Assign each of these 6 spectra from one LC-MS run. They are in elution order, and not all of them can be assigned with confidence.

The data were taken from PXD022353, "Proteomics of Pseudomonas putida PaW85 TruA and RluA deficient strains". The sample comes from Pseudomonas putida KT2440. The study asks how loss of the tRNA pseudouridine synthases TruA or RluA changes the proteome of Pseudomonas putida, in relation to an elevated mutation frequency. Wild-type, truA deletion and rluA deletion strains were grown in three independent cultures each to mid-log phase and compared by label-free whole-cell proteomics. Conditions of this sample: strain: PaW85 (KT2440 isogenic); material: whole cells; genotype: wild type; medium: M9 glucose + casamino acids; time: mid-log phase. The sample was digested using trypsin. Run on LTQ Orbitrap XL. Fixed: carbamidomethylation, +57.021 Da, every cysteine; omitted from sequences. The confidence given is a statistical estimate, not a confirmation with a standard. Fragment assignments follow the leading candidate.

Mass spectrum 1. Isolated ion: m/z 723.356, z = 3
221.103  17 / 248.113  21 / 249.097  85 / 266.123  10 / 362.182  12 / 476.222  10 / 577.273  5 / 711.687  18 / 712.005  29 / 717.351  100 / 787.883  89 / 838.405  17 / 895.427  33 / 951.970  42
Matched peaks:
mz,ion
787.883,y14++
838.405,y15++
895.427,y16++
951.970,y17++
266.123,b2
248.113,b2-H2O
249.097,b2-NH3
362.182,b3-NH3
476.222,b4-NH3
717.351,precursor-H2O+++
Assignment: QHLNTPSEEGQTLRDSVEK, probable

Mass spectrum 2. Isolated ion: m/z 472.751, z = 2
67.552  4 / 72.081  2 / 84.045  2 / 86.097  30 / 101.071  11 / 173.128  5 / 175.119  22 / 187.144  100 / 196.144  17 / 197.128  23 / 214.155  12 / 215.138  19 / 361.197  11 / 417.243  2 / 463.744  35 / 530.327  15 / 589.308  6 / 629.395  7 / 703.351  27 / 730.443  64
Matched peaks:
mz,ion
175.119,y1
361.197,y2
589.308,y4
703.351,y5
101.071,a1
214.155,a2
463.744,precursor-H2O++
84.045,imm Q-NH3
86.097,imm L/I
Assignment: QINDLWR, probable
Likely also present: TITVLIER [z=2] - b2 215.138, y3 417.243, y4 530.327, y5 629.395, y6 730.443

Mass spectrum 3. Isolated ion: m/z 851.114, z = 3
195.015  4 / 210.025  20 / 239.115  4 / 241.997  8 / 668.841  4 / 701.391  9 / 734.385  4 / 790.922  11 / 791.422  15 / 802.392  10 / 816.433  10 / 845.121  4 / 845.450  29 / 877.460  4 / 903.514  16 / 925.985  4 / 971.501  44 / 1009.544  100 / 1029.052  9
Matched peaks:
mz,ion
701.391,y6
734.385,y13++
790.922,y14++
971.501,b9
668.841,b12++
925.985,b17++
845.121,precursor-H2O+++
845.450,precursor-NH3+++
791.422,y14++ isotope
Assignment: LRGEVAVMDIHDETGKVIVEQGR, possible

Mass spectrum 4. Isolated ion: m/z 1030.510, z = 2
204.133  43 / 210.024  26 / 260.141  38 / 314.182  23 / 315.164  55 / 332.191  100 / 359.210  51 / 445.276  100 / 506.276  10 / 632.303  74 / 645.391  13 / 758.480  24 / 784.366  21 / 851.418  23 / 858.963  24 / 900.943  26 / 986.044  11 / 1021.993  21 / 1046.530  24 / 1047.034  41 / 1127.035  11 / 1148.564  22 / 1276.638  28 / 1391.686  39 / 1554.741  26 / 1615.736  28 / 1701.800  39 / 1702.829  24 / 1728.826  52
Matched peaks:
mz,ion
204.133,y2
332.191,y3
445.276,y4
645.391,y6
758.480,y7
1148.564,y10
1276.638,y11
1391.686,y12
1554.741,y13
1701.800,y14
851.418,y14++
900.943,y15++
260.141,b2
359.210,b3
506.276,b4
784.366,b6
1615.736,b13
1728.826,b14
314.182,y3-H2O
315.164,y3-NH3
1021.993,precursor-NH3++
Assignment: MKVFYDKDCDLSIIQGK, confident

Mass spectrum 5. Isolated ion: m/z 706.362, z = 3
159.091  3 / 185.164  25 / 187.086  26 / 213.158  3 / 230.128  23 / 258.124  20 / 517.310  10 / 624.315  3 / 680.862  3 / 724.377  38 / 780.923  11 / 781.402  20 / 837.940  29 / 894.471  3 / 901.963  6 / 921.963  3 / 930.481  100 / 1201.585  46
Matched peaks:
mz,ion
517.310,y5
624.315,y12++
680.862,y13++
724.377,y14++
780.923,y15++
837.940,y16++
901.963,y17++
930.481,y18++
258.124,b2
921.963,y18-NH3++
230.128,a2
159.091,imm W
Assignment: AWGQNLSLATTRGEDALSAR, probable

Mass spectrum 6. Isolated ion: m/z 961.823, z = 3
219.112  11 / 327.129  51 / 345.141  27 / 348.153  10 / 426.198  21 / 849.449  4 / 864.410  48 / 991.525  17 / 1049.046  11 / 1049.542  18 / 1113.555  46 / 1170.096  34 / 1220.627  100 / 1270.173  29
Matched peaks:
mz,ion
849.449,y16++
991.525,y19++
1049.046,y20++
1113.555,y21++
1170.096,y22++
1220.627,y23++
1270.173,y24++
345.141,b4
327.129,b4-H2O
426.198,b5-H2O
1049.542,y20++ isotope
Assignment: DAGTVTLEDNGIGMSREDVIAHLGTIAK, probable